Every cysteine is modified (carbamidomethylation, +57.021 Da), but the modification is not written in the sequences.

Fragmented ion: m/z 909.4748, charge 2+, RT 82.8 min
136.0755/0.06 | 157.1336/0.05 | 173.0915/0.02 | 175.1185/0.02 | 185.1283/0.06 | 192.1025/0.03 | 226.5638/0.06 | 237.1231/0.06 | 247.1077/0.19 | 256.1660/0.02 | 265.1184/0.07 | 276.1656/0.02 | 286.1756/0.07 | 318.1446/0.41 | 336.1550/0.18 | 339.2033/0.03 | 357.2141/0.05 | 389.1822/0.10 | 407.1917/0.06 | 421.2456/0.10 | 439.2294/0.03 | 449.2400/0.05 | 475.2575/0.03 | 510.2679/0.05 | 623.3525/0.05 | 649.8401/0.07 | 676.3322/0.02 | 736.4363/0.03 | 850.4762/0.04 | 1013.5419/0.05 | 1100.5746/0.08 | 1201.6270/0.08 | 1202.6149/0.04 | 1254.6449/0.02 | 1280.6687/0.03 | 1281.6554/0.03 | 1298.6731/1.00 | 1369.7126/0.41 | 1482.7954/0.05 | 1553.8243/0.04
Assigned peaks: 136.0755 -> immonium Y, 157.1336 -> internal AI-CO, 173.0915 -> internal TA, 175.1185 -> y1, 185.1283 -> internal AI, 237.1231 -> a2, 247.1077 -> b2-H2O, 256.1660 -> internal AIA, 265.1184 -> b2, 276.1656 -> y2, 286.1756 -> internal TAI, 318.1446 -> b3-H2O, 336.1550 -> b3, 357.2141 -> internal TAIA, 421.2456 -> a4, 439.2294 -> y3, 449.2400 -> b4, 510.2679 -> y4, 623.3525 -> y5, 649.8401 -> y11++, 676.3322 -> internal PTSYNI, 736.4363 -> y6, 850.4762 -> y7, 1013.5419 -> y8, 1100.5746 -> y9, 1201.6270 -> y10, 1280.6687 -> y11-H2O, 1281.6554 -> y11-NH3, 1298.6731 -> y11, 1369.7126 -> y12, 1482.7954 -> y13, 1553.8243 -> y14
Suggested sequence: YTAIAPTSYNILAYTR
Match confidence: 99%
Cleavages seen: 14 of 15; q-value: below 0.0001; Source protein: Uncharacterized protein (Ferpe_1343, H9UD27); Protein's organism: Fervidobacterium pennivorans; Neutral mass: 1816.935 Da; Order taken from the database: Y1-T2

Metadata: The material is from Fervidobacterium pennivorans DSM 9078. Proteins were proteolysed with trypsin. For these measurements the instrument was Orbitrap Exploris 480.